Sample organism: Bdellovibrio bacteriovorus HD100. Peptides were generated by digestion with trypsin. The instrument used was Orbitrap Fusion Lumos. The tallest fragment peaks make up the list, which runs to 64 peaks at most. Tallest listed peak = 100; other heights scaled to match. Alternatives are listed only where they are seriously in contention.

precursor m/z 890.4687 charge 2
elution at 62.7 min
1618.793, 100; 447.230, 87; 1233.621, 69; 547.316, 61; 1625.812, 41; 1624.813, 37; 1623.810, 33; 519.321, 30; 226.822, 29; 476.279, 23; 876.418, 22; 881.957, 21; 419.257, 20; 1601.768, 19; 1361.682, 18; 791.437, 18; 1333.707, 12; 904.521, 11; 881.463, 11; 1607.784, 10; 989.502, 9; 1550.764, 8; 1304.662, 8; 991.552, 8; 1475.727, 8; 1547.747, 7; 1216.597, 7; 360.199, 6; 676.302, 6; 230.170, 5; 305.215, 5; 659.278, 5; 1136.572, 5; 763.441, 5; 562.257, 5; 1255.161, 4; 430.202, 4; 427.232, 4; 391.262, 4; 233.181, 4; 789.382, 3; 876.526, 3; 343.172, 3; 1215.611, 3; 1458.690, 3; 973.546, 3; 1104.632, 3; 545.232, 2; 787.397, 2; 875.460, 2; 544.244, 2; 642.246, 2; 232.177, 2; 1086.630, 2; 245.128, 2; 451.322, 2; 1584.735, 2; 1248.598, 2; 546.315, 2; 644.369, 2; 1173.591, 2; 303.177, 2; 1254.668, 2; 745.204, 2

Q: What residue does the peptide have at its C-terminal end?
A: Arginine, i.e. R.

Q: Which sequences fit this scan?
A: [+304.2071]-NGAPFISINDSGGAR
ID confidence: confident, 99%

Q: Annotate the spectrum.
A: 245.128 is internal PF, 303.177 is y3, 305.215 is tag ion, 343.172 is y4-NH3, 360.199 is y4, 391.262 is a1, 419.257 is b1, 430.202 is y5-NH3, 447.230 is y5, 476.279 is b2, 519.321 is a3, 544.244 is y6-H2O, 545.232 is y6-NH3, 547.316 is b3, 562.257 is y6, 644.369 is b4, 659.278 is y7-NH3, 676.302 is y7, 763.441 is a5, 789.382 is y8, 791.437 is b5, 876.418 is y9, 876.526 is a6, 881.463 is precursor-H2O++, 881.957 is precursor-NH3++, 904.521 is b6, 973.546 is b7-H2O, 989.502 is y10, 991.552 is b7, 1086.630 is b8-H2O, 1104.632 is b8, 1136.572 is y11, 1215.611 is y12-H2O, 1216.597 is y12-NH3, 1233.621 is y12, 1304.662 is y13, 1333.707 is b10, 1361.682 is y14